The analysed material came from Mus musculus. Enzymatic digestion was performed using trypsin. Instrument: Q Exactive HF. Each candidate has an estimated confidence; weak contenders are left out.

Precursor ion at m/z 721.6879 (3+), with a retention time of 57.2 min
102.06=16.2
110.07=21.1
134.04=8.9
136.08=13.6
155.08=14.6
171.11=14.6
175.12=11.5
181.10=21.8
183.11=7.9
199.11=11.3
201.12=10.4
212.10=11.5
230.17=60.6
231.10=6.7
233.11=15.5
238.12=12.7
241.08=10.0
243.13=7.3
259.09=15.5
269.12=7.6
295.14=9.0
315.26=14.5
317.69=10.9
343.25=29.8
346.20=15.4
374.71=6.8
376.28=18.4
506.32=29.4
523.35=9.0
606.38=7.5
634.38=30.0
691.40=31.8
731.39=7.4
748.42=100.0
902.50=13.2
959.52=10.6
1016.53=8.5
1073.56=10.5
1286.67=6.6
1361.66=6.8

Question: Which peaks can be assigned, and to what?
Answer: 134.04 y1, 233.11 y2, 343.25 b1, 506.32 b2, 634.38 b3, 691.40 b4, 748.42 b5, 902.50 b7, 959.52 b8, 1016.53 b9, 1073.56 b10, 1361.66 b14, 731.39 b5-NH3, 315.26 a1, 606.38 a3, 155.08 internal GP, 171.11 internal PT-CO, 181.10 internal PT-H2O, 199.11 internal PT, 212.10 internal GGP, 231.10 internal EE-CO, 241.08 internal EE-H2O, 243.13 internal IE, 259.09 internal EE, 269.12 internal GGPG, 102.06 imm(E), 136.08 imm(Y), 230.17 whole tag

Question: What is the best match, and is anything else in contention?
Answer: (tmt)-LYQGGPGGGGSSGGPTIEEVD (high)

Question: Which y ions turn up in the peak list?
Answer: y1 and y2.

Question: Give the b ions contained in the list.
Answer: b1, b2, b3, b4, b5, b7, b8, b9, b10 and b14.

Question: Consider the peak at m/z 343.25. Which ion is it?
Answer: What appears at m/z 343.25 is b1, namely the first residue (L), charge 1+.

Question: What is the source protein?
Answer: Heat shock-related 70 kDa protein 2 (Hspa2, P17156), residues 613 to 633.